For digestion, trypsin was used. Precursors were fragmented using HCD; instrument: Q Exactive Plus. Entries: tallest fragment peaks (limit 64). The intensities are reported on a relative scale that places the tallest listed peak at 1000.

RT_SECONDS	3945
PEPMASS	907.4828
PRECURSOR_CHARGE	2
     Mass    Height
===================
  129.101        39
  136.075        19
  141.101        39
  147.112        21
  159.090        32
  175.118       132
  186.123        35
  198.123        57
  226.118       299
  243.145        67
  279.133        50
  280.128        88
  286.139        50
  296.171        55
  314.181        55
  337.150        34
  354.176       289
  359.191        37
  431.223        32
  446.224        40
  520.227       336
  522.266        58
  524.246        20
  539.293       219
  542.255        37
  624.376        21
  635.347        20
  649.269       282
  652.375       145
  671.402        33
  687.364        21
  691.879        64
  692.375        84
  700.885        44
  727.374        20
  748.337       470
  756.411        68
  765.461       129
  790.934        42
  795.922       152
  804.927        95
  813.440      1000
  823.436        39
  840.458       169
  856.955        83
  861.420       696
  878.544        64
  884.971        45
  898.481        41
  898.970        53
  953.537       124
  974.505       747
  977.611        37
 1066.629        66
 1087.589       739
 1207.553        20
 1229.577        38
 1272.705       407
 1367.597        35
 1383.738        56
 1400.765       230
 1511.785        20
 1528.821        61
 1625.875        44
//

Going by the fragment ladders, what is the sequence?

For precursor m/z 907.4828 and charge 2+: neutral mass 1812.951 Da.

The y ladder begins at 19.018 (water plus a proton) and is read from the C-terminus:
y1 175.118: +156.100 = R
y(n) 520.227: +345.109 = a gap, left open
y(n) 649.269: +129.042 = E
y(n) 748.337: +99.068 = V
y(n) 861.420: +113.083 = L/I
y(n) 974.505: +113.085 = L/I
y(n) 1087.589: +113.084 = L/I
y(n) 1272.705: +185.116 = K(+57.02)
y(n) 1400.765: +128.060 = Q
y(n) 1528.821: +128.056 = Q
y(n) 1625.875: +97.054 = P
Gap from the last y ion to MH+: 188.08 = a gap, perhaps S + T

With a proton (1.007) as the starting point, the b ladder from the N-terminus reads:
b(n) 286.139: +285.132 = a gap, perhaps E + R, or V + W
b(n) 542.255: +256.116 = tentatively Q + Q
b(n) 727.374: +185.119 = K(+57.02)
b(n) 840.458: +113.084 = L/I
b(n) 953.537: +113.079 = L/I
b(n) 1066.629: +113.092 = L/I
b(n) 1511.785: +445.156 = a gap, left open
Going from the last b ion to the whole peptide (MH+ minus water): 284.16 = a gap, perhaps Q + R

b 1511.785 plus y 520.227 differs from the neutral mass plus two protons by 217.05 = a gap, perhaps C(+57.02) + G
b 1511.785 plus y 175.118 differs from the neutral mass plus two protons by 128.06 = Q

These steps get as far as [gap 188.08]PQQK(cam)LLLVE[gap 217.05]QR, leaving the gaps open. L stands for leucine or isoleucine, which have the same mass.

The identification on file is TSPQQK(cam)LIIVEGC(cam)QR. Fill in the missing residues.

- TS: calculated 188.080, observed 188.08
- GC(cam): calculated 217.052, observed 217.05
Whole peptide: calculated 1812.952 Da, measured 1812.951.

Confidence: 90%
Peak identities: y1 = 175.12; int(PQ-CO) = 198.12; int(PQ) = 226.12; b3 = 286.14; int(QK(cam)) = 314.18; int(PQQ) = 354.18; y4 = 520.23; b5-H2O = 524.25; int(PQQK(cam)) = 539.29; b5 = 542.26; y5 = 649.27; int(PQQK(cam)L) = 652.38; y11-H2O++ = 691.88; y11-NH3++ = 692.38; y11++ = 700.89; b6 = 727.37; y6 = 748.34; int(PQQK(cam)LI) = 765.46; y13-NH3++ = 804.93; y13++ = 813.44; b7-NH3 = 823.44; b7 = 840.46; y14++ = 856.96; y7 = 861.42; parent-H2O++ = 898.48; parent-NH3++ = 898.97; b8 = 953.54; y8 = 974.51; b9 = 1066.63; y9 = 1087.59; y10 = 1272.71; y11-NH3 = 1383.74; y11 = 1400.77; b13 = 1511.79; y12 = 1528.82; y13 = 1625.88